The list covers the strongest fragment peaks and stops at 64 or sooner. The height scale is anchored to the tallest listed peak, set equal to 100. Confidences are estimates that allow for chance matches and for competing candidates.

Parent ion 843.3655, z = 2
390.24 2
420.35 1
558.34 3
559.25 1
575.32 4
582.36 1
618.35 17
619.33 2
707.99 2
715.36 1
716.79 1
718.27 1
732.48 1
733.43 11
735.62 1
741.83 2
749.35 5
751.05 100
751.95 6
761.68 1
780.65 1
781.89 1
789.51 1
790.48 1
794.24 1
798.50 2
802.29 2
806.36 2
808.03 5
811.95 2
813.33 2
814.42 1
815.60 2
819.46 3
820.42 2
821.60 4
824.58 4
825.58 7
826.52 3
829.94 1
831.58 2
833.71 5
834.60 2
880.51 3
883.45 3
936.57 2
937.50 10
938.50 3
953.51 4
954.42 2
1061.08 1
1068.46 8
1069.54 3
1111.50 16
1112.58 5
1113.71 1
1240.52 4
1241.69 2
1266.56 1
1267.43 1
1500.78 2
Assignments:
y6	618.35
y7	733.43
y8	880.51
y9	937.50
y10	1111.50
y11	1240.52
y13	1500.78
y13^2	751.05
y14^2	808.03
b5	575.32
b6	749.35
b7	806.36
b8	953.51
b9	1068.46
b11	1266.56
b5-17	558.34
b5-17+i	559.25
y6+i	619.33
y9+i	938.50
b8+i	954.42
b9+i	1069.54
y10+i	1112.58
y11+i	1241.69
b11+i	1267.43
Leading candidate: ANPYEC(pam)GFDPTSSAR (prob. 0.90)
PTMs: propionamide on C6
Theoretical neutral mass: 1684.7151 Da
Mass error: +0.8 ppm
Matched intensity: 73%

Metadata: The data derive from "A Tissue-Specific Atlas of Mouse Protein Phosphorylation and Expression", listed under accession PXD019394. The origin of the sample is Mus musculus. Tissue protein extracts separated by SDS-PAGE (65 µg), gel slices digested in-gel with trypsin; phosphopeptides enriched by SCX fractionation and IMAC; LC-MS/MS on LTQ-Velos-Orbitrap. Recorded for this sample: run type: fraction series; material: brain; extract: whole proteome, in-gel tryptic digest; fraction: 12. Proteolytic enzyme: trypsin. The experiment used CID for fragmentation. MS2 resolution: low (0.5 m/z tolerance).